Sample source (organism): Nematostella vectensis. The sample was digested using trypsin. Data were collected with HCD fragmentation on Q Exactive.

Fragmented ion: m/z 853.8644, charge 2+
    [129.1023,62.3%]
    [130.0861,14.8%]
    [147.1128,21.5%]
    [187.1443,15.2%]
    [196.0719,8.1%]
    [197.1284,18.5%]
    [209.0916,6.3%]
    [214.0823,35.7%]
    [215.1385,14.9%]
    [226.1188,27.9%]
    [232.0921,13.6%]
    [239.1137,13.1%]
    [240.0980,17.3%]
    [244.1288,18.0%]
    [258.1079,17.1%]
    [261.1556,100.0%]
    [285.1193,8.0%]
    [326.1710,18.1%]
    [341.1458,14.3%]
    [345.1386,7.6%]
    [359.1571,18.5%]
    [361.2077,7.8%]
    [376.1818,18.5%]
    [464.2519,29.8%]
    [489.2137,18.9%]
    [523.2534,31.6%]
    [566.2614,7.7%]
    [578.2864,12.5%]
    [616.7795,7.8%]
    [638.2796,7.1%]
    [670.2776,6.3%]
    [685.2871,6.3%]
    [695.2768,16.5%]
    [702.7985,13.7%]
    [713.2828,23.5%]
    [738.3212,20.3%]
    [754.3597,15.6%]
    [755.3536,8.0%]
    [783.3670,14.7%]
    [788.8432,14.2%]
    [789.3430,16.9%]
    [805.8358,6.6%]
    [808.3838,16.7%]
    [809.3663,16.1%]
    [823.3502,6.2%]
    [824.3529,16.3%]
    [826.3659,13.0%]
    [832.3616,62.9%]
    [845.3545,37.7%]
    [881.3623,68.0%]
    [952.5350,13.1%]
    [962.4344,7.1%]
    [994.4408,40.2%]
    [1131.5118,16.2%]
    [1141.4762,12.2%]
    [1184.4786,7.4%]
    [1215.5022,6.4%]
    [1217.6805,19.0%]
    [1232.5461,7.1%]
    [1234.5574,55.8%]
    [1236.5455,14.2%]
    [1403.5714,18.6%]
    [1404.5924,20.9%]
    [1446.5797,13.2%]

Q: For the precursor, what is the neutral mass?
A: (m/z − 1.00728) × 2 = 1705.714 Da.

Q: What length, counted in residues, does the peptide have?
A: Residue count: 16.

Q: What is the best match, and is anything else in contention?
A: {"[+43.0058]-STAGDTHLGGEDFDNK": 0.85}

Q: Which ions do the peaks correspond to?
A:
147.1128 y1
261.1556 y2
376.1818 y3
523.2534 y4
638.2796 y5
824.3529 y7
881.3623 y8
994.4408 y9
1131.5118 y10
566.2614 y10++
1232.5461 y11
616.7795 y11++
1404.5924 y13
702.7985 y13++
738.3212 y14++
788.8432 y15++
232.0921 b2
713.2828 b7
826.3659 b8
1184.4786 b12
1446.5797 b14
129.1023 y1-H2O
130.0861 y1-NH3
244.1288 y2-NH3
359.1571 y3-NH3
489.2137 y9-NH3++
214.0823 b2-H2O
285.1193 b3-H2O
695.2768 b7-H2O
685.2871 a7
845.3545 precursor-NH3++
239.1137 internal TH
345.1386 internal TAGD
789.3430 y15++ 13C